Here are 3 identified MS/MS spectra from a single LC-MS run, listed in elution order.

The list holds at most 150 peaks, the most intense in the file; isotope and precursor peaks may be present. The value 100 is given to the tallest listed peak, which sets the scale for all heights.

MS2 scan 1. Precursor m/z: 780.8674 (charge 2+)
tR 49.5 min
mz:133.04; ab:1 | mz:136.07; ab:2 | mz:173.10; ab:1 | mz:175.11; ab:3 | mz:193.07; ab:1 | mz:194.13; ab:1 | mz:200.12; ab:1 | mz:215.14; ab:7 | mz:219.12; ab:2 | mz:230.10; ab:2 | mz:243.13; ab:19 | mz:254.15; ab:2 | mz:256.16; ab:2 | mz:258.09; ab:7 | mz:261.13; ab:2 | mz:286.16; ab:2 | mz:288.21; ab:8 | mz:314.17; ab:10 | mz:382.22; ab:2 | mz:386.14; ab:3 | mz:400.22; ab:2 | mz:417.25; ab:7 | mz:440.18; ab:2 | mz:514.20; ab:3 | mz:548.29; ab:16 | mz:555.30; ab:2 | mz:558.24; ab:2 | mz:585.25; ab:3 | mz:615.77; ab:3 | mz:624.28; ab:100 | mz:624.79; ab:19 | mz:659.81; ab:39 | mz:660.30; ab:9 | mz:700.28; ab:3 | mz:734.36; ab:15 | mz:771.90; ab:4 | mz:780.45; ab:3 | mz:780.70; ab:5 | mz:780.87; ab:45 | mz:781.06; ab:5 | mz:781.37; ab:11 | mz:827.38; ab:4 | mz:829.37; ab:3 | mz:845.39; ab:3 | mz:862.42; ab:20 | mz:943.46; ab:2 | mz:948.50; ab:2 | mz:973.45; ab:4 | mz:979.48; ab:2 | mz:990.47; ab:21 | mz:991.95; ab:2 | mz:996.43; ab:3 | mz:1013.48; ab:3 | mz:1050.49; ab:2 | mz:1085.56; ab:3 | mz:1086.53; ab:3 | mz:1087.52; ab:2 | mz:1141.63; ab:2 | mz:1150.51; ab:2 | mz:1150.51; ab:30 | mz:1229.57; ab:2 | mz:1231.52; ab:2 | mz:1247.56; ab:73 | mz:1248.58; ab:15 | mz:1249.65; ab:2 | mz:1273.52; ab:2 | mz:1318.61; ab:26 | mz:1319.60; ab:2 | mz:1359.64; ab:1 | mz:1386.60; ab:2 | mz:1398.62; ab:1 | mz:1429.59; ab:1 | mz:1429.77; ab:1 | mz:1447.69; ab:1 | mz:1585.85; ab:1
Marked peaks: 624.28: y9^2+ | 1247.56: y9 | 780.87: precursor^2+ | 659.81: y10^2+ | 1150.51: y8 | 1318.61: y10 | 990.47: y7 | 862.42: y6 | 243.13: b2 | 548.29: y4 | 734.36: y5 | 781.37: precursor^2+ 13C | 314.17: b3 | 288.21: y2 | 215.14: a2 | 258.09: internal PC(cam) | 417.25: y3 | 827.38: b7 | 973.45: y7-NH3 | 615.77: y9-NH3^2+ | 514.20: internal PC(cam)QQ | 996.43: b8-NH3 | 845.39: y6-NH3 | 1229.57: y9-H2O | 1273.52: b10 | 1386.60: b11 | 230.10: internal PC(cam)-CO | 400.22: y3-NH3 | 133.04: imm C(cam)
Proposed sequence: LEAPC(cam)QQWMELR - near certain

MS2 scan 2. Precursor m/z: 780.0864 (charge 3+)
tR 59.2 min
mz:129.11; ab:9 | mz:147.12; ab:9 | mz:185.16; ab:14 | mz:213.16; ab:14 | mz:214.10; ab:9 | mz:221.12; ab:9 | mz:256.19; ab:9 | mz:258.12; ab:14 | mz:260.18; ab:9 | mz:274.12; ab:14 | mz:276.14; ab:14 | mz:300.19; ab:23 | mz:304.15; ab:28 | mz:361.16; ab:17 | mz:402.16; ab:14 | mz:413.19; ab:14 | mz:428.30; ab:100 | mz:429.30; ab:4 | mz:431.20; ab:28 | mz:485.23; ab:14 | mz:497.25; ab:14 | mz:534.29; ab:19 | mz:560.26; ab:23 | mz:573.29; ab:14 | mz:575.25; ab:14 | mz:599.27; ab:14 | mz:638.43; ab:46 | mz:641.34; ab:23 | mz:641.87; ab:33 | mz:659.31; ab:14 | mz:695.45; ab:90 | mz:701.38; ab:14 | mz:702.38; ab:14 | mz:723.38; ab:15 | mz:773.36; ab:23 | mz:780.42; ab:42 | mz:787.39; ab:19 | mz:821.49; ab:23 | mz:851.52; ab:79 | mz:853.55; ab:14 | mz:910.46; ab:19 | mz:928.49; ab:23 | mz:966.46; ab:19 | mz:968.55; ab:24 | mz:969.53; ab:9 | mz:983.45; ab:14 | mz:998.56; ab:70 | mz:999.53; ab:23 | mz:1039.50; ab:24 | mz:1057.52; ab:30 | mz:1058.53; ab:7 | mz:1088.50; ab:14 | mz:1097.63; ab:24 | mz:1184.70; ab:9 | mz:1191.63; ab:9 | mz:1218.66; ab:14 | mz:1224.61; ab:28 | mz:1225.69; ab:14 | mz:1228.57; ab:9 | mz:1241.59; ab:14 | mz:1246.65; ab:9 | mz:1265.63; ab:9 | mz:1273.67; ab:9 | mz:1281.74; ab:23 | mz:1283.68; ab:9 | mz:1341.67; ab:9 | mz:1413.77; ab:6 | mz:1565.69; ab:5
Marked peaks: 695.45: y7 | 851.52: y9 | 998.56: y10 | 638.43: y6 | 1057.52: b10 | 431.20: internal PSVM(ox) | 1224.61: b12-NH3 | 1097.63: y11 | 928.49: b9 | 1281.74: y13 | 300.19: b3 | 910.46: b9-H2O | 213.16: b2 | 1241.59: b12 | 1184.70: y12 | 147.12: y1
Proposed sequence: IVSWSQAGVEPSVM(ox)GVGPIPAIK - very likely

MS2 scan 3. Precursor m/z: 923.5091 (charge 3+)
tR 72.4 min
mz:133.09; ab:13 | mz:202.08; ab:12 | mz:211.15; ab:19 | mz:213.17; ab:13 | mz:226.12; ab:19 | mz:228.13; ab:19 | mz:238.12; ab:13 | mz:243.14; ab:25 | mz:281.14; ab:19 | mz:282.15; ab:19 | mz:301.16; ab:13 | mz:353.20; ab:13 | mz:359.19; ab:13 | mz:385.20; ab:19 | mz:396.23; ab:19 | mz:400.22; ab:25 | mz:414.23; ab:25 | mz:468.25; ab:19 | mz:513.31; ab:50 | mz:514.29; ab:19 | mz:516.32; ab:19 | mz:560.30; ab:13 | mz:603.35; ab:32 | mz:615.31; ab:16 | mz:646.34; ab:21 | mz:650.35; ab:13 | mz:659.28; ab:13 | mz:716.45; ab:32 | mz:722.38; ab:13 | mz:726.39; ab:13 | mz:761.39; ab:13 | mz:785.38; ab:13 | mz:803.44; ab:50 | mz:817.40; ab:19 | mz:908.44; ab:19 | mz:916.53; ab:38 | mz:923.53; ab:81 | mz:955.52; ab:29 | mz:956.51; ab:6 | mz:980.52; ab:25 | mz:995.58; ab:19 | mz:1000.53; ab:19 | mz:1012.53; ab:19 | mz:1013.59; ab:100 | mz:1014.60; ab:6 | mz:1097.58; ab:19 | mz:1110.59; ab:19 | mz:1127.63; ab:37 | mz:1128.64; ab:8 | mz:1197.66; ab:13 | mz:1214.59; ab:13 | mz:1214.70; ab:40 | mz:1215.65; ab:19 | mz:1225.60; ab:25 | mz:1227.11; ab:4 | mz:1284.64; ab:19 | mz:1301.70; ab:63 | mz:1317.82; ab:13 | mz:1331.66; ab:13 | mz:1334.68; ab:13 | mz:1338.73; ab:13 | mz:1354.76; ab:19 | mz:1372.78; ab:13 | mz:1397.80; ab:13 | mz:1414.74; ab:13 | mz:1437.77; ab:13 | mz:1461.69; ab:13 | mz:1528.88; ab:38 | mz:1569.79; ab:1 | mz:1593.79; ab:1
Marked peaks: 1013.59: y9 | 1301.70: y12 | 513.31: b5 | 916.53: y8 | 1127.63: b10 | 603.35: y5 | 414.23: b4 | 980.52: b9 | 400.22: y3-NH3 | 516.32: y4 | 995.58: y9-H2O | 1110.59: b10-NH3 | 1354.76: b12 | 615.31: internal PQLEF | 1197.66: y11-NH3 | 1128.64: b10 13C | 1014.60: y9 13C
Proposed sequence: IVSNVPQLEFLNLSSNPLSLSVLER - very likely

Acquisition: Proteins were digested with trypsin.